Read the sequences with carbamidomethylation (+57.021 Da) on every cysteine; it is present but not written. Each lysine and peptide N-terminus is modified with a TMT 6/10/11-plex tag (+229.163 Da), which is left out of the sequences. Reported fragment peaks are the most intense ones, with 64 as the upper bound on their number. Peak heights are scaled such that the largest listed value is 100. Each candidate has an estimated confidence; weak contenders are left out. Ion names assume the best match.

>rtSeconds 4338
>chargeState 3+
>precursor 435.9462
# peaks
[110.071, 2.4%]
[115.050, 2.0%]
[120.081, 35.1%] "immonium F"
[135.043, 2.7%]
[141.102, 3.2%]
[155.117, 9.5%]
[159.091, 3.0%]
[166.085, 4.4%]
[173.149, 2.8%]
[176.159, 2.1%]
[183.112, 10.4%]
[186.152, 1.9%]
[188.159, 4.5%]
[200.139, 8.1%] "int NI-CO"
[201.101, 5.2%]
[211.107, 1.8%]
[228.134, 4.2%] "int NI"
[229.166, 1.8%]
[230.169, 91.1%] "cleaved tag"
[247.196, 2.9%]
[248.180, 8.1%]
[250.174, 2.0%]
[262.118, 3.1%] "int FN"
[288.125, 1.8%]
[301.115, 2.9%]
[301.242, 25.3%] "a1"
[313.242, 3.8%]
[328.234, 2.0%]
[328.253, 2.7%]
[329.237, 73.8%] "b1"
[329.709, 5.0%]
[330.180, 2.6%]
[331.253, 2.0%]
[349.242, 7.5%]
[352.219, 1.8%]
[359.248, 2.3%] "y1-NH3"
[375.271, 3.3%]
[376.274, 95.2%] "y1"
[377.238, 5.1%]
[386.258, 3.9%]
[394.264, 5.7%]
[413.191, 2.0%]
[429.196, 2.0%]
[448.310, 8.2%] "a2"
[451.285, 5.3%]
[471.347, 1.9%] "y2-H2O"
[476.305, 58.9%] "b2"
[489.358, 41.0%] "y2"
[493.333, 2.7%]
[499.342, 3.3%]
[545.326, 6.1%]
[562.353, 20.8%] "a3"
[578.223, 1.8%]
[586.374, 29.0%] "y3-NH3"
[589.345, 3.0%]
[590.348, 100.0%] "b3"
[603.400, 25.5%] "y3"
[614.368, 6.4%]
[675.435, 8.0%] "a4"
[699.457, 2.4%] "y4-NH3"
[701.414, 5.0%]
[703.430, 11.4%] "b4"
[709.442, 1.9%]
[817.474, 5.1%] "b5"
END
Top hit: VFNINLK (confidence 99%)
Mods: only the fixed ones
Elemental formula: C56[13C]8H106N12[15N]2O14
Calculated mass: 1304.8222 Da
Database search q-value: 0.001
Precursor neutral mass: 1304.817 Da

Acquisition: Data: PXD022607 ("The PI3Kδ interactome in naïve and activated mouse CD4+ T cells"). The sample under study is from Mus musculus. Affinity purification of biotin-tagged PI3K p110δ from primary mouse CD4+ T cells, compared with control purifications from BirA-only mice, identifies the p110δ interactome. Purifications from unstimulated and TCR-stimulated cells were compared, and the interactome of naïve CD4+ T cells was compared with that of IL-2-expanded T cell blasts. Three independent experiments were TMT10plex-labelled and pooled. Conditions of this sample: material: CD4+ T cell blasts; extract: streptavidin affinity purification; mixed: p110δ-AviTag vs control pull-down, unstimulated vs TCR-stimulated. Enzymatic digestion was performed using trypsin. The instrument in this experiment was Q Exactive Plus; ions were fragmented by HCD.